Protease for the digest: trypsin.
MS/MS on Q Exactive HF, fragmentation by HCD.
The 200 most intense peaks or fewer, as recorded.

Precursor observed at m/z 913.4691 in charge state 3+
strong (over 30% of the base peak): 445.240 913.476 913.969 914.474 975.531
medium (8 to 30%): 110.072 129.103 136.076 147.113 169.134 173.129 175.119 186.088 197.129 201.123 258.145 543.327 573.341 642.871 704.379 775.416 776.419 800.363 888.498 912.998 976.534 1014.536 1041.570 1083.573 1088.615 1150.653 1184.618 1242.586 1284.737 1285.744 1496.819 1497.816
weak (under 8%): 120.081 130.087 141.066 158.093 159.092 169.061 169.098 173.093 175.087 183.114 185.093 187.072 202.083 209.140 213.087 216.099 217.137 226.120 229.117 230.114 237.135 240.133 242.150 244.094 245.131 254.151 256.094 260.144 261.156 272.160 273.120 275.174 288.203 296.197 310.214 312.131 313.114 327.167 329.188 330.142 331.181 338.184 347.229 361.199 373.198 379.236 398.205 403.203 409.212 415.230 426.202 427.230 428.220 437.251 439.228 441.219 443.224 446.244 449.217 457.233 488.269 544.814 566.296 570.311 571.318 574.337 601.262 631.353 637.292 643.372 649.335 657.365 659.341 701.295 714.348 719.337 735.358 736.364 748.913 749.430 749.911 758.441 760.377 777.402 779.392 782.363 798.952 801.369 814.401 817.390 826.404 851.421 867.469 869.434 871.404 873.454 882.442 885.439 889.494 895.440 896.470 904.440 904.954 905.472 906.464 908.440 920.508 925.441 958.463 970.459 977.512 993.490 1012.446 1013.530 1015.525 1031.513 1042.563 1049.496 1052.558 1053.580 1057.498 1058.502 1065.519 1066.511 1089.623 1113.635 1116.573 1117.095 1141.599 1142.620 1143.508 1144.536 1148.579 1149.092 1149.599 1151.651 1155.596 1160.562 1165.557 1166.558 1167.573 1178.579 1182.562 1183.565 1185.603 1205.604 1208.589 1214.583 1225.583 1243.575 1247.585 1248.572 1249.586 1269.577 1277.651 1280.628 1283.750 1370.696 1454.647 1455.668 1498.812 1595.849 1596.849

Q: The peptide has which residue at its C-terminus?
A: Lysine (K)

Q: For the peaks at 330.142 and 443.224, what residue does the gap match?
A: Spacing 113.082 -> leucine or isoleucine (L/I), residue mass 113.084.

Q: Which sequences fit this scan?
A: ANSGLSM[Oxidation]ESIHVPDPVISIAMKPSNK - confident

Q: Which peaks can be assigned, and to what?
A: 445.24: y4+; 975.53: y9+; 775.42: y7+; 1496.82: y14+; 129.10: y1-H2O+; 186.09: b2+; 1088.62: y10+; 1284.74: y12+; 1497.82: y14+ M+1; 976.53: y9+ M+1; 704.38: y6+; 147.11: y1+; 197.13: int(VP); 110.07: H immonium; 1242.59: b12+; 173.13: int(LS-CO); 201.12: int(LS); 888.50: y8+; 642.87: y12++; 169.13: int(VP-CO); 573.34: y5+; 776.42: y7+ M+1; 1285.74: y12+ M+1; 258.15: int(SGL); 1089.62: y10+ M+1; 313.11: b4-NH3+; 1498.81: y14+ M+2; 169.06: b2-NH3+; 409.21: int(VPDP); 213.09: int(PD); 748.91: y14++; 1454.65: b14+; 1143.51: b11+; 446.24: y4+ M+1; 237.14: int(HV); 130.09: y1-NH3+; 443.22: b5+; 272.16: int(SIA); 240.13: int(SGL-H2O); 273.12: b3+; 312.13: b4-H2O+; 1148.58: y21++; 185.09: int(PS); 643.37: y12++ M+1; 415.23: a5+; 330.14: b4+; 889.49: y8+ M+1; 426.20: b5-NH3+; 310.21: int(PVI); 428.22: y4-NH3+; 338.18: int(SIH); 427.23: y4-H2O+; 261.16: y2+; 544.81: y10++; 202.08: int(NS); 256.09: b3-NH3+; 260.14: int(MK); 437.25: int(SIHV); 817.39: b16-NH3++; 1214.58: a12+; 449.22: int(HVPD); 254.15: int(SIA-H2O); 403.20: int(SIAM); 158.09: a2+; 331.18: int(AMK); 209.14: int(HV-CO); 488.27: y9++; 1178.58: b12-CH4SO+; 882.44: b17++; 183.11: int(LS-H2O)

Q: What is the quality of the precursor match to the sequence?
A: The computed m/z is 913.4666; the error is therefore +2.8 ppm.

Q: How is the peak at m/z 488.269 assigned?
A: At m/z 488.269 the ion is y9++, which denotes the last 9 residues (SIAMKPSNK), charge 2+.